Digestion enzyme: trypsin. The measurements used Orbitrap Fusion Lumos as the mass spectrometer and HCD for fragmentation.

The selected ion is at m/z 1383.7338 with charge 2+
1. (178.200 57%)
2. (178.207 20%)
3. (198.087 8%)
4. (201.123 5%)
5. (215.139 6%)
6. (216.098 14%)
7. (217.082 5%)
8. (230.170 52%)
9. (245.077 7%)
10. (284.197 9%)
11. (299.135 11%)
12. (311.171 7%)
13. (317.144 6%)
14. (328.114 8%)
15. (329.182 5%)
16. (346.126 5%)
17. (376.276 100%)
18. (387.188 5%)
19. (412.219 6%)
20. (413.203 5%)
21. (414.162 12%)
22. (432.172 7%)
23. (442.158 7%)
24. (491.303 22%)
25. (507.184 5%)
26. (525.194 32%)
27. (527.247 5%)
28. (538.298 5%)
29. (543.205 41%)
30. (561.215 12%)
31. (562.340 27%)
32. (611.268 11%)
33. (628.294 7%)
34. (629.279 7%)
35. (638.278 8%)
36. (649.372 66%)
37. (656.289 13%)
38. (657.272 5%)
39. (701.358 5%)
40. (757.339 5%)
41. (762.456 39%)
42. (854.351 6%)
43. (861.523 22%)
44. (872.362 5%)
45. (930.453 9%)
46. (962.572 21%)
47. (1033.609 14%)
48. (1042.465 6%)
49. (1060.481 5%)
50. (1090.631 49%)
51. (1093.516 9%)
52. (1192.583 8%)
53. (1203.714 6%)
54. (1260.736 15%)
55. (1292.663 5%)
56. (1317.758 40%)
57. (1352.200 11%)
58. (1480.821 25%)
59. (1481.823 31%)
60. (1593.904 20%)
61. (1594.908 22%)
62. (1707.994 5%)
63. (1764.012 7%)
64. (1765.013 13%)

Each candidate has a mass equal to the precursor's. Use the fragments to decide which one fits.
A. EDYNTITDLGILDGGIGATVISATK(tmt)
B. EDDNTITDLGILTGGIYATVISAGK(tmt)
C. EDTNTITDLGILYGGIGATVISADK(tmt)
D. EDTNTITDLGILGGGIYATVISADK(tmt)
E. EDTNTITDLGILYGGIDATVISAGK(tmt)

Pick C, EDTNTITDLGILYGGIGATVISADK(tmt). Matched b and y fragment ions: 2 for A, 2 for B, 19 for C, 15 for D and 12 for E.

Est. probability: 0.99
What each peak is:
198.09: int(TN-18)
201.12: int(TV)
215.14: int(TI)
216.10: int(TN)
217.08: a2
230.17: intact tag
245.08: b2
284.20: int(LGI)
299.14: int(TNT-18)
311.17: int(NTI-18)
317.14: int(TNT)
328.11: b3-18
329.18: int(NTI)
346.13: b3
376.28: y1
387.19: int(TDLG)
432.17: int(DTNT)
442.16: b4-18
491.30: y2
543.21: b5-18
561.22: b5
562.34: y3
649.37: y4
656.29: b6-18
657.27: b6-17
757.34: b7-18
762.46: y5
861.52: y6
872.36: b8-18
962.57: y7
1033.61: y8
1042.47: b10-18
1060.48: b10
1090.63: y9
1203.71: y10
1260.74: y11
1317.76: y12
1480.82: y13
1481.82: y13+i
1593.90: y14
1594.91: y14+i
1764.01: y16
1765.01: y16+i